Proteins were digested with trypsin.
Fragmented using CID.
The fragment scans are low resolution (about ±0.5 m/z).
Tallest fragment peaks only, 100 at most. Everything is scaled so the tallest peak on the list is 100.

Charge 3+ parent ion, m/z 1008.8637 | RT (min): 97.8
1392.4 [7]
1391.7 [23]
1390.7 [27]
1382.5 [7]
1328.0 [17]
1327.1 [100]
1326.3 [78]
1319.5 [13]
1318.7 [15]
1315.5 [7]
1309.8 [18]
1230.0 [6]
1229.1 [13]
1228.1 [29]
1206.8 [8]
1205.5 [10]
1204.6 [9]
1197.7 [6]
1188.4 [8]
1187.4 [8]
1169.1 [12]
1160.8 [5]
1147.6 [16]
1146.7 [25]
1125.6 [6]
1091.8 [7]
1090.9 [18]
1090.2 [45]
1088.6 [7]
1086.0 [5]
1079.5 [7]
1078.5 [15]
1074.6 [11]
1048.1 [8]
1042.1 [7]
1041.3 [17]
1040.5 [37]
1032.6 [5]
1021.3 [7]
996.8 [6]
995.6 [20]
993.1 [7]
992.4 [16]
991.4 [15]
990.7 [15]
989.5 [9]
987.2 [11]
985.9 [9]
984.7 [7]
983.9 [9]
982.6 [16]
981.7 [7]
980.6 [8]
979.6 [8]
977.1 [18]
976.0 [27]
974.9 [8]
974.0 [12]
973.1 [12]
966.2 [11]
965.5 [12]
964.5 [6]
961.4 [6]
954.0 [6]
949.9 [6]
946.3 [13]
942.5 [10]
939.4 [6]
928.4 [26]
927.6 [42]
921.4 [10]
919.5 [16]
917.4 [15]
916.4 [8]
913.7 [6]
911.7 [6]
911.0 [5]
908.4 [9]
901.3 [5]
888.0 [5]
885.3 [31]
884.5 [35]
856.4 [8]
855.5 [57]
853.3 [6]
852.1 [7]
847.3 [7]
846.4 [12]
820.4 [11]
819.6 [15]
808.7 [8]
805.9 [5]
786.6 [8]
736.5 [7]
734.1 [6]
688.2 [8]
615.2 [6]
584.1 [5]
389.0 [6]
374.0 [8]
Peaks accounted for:
964.5: y_8
1078.5: y_10
820.4: y_15(2+)
855.5: y_16(2+)
919.5: y_17(2+)
976.0: y_18(2+)
1040.5: y_19(2+)
1090.2: y_20(2+)
1146.7: y_21(2+)
1228.1: y_22(2+)
1326.3: y_24(2+)
374.0: b_3
846.4: b_7
1074.6: b_9
974.0: b_17(2+)
1169.1: b_21(2+)
1318.7: b_24(2+)
927.6: b_8-18
1309.8: b_24-18(2+)
1390.7: y_13 or y_25(2+)
847.3: b_7 M+1
1079.5: y_10 M+1
Assignment: LMEPVYLVEIQAPEQALGGIYSVLNQK and a sodium ion in place of a proton (+21.982 Da), position not fixed by the fragments
Confidence: probable
Neutral mass: 3023.569 Da